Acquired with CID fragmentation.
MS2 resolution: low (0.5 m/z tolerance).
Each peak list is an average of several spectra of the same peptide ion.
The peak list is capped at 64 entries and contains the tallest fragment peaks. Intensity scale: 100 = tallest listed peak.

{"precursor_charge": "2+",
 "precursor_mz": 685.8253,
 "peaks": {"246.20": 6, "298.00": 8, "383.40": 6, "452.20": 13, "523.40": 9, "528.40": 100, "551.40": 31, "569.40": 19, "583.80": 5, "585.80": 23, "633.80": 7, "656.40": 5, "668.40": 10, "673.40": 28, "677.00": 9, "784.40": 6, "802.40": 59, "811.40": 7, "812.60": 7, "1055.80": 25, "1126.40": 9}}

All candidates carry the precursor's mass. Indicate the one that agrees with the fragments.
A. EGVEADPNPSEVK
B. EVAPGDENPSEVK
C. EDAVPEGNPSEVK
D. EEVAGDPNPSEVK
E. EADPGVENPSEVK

E fits best. Matched b and y ions stand at 3 for A, 5 for B, 6 for C, 3 for D and 8 for E.

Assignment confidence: 99%
Annotated peaks:
528.40  y10^2+
802.40  y7
551.40  b6-H2O
673.40  y6
1055.80  y10
585.80  y11^2+
569.40  b6
452.20  b5-H2O
677.00  prec-H2O^2+
298.00  b3-H2O
246.20  y2
656.40  y6-NH3